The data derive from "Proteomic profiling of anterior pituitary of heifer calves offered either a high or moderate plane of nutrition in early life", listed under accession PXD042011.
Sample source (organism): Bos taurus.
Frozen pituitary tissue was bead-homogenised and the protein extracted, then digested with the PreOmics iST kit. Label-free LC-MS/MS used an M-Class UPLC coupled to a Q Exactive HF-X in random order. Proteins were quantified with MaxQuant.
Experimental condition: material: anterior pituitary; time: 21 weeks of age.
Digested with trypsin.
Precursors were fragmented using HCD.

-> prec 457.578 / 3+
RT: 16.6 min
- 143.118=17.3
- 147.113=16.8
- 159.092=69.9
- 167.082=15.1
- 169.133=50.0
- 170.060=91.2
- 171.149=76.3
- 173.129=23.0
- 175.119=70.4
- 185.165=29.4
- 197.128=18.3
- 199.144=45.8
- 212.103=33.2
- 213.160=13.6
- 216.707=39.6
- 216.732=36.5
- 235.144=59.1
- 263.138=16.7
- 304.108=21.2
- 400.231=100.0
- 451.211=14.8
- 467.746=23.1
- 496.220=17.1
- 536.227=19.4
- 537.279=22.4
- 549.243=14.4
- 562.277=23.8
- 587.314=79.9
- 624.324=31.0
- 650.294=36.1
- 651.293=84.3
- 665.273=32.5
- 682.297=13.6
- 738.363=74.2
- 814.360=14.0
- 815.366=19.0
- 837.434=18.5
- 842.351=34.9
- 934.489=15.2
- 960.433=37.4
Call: VVVLSSSHSYHR
Confidence: 90%
Not ruled out: n/a
Modified residues: none
Calculated monoisotopic mass: 1369.7102 Da
Cleavages seen: 4 of 11
From protein: Proteasome assembly chaperone 2 (PSMG2, Q2NL24)
Position in protein: 118-129
Protein's organism: Bos taurus
Observed mass: 1369.712 Da
Interpreted peaks: 175.119 -> y1 +R | 562.277 -> y4 +SYH | 960.433 -> y8 | 199.144 -> b2 +VV | 682.297 -> y5-NH3 | 171.149 -> a2
Probably mixed in: WATHGEPNPVNSHPQR, 4+, precursor 457.47. Ions: 400.231 -> y3 | 624.324 -> y5 | 738.363 -> y6 | 837.434 -> y7 | 934.489 -> y8